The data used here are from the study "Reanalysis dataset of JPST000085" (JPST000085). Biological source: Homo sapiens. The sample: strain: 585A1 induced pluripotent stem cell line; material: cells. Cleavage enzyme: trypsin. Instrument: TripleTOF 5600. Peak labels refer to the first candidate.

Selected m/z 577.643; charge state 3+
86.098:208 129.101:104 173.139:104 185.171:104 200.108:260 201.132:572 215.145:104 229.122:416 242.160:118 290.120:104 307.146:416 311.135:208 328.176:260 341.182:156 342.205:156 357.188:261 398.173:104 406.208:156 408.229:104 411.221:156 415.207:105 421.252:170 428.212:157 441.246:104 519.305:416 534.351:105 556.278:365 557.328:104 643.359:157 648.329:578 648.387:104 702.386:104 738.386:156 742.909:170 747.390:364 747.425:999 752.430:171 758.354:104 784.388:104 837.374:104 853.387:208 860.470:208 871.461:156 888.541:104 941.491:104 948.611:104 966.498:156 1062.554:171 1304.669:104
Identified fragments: 307.146 = y2, 406.208 = y3, 519.305 = y4, 648.329 = y5, 747.425 = y6, 1062.554 = y9, 229.122 = b2, 428.212 = b4, 556.278 = b5, 784.388 = b7, 129.101 = y1-H2O, 290.120 = y2-NH3, 643.359 = y11-H2O++, 742.909 = y13-H2O++, 966.498 = b9-H2O, 342.205 = internal-IVE, 441.246 = internal-IQAQ, 86.098 = immonium L/I
Possible sequences:
* DIQAQIDSIVELVC[Carbamidomethyl]K - 0.99
Modifications: carbamidomethylation on C14
Formula: C74H127N19O26S
Theoretical neutral mass: 1729.8920 Da
Share of listed intensity explained: 49%
Backbone bonds with an ion: 10 of 14
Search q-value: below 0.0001
Species: Homo sapiens
Measured neutral mass: 1729.907 Da